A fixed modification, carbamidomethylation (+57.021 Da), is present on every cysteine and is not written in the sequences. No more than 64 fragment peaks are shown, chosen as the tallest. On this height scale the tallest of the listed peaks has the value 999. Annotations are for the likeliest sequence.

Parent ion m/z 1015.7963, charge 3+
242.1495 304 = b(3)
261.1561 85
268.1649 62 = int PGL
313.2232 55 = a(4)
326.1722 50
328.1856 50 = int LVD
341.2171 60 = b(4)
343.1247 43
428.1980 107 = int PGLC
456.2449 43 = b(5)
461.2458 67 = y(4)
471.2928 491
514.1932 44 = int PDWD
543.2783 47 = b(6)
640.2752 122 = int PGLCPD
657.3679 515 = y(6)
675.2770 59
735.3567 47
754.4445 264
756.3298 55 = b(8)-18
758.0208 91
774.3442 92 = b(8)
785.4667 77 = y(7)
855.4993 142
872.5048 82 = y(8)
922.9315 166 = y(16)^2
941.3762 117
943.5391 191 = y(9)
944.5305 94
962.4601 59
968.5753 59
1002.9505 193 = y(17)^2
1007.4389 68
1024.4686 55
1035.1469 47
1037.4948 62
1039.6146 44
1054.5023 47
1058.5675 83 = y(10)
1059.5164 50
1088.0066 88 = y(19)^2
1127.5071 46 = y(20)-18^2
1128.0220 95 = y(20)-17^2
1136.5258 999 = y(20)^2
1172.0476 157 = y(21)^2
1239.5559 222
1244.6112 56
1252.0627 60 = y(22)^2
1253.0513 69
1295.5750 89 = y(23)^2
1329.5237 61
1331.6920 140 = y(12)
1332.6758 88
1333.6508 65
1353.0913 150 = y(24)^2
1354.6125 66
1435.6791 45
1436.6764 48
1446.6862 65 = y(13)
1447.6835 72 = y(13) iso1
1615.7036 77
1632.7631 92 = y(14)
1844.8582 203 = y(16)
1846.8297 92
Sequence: GALVDSCAPGLCPDWDSWDASKPVTNAR - confident
Mods: only the fixed ones
Precursor error: -2.8 ppm
Bonds covered: 18 of 27
Protein match: Filamin-A (FLNA, P21333)
Residues: 199-226
Order taken from the database: G1-L3, G10-L11, P13-D14, S17-W18, P23-V24, T25-R28
Looks chimeric with: KVEFDEEFSGAPVEGAGEEALTPSVPINK [z=3] - 261.1561 is y(2) | 471.2928 is y(4) | 754.4445 is y(7) | 855.4993 is y(8) | 968.5753 is y(9) | 1024.4686 is b(8) | 1039.6146 is y(10) | 1239.5559 is b(11) | 1435.6791 is b(13)

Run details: This one is from Homo sapiens. Sample details: material: peripheral blood mononuclear cell nuclear extract; treatment: none (nuclear proteome); extract: nuclear extract, FASP digest; method: label-free, SAX fractionation; fraction: SAX pH 3. Fragmented by HCD.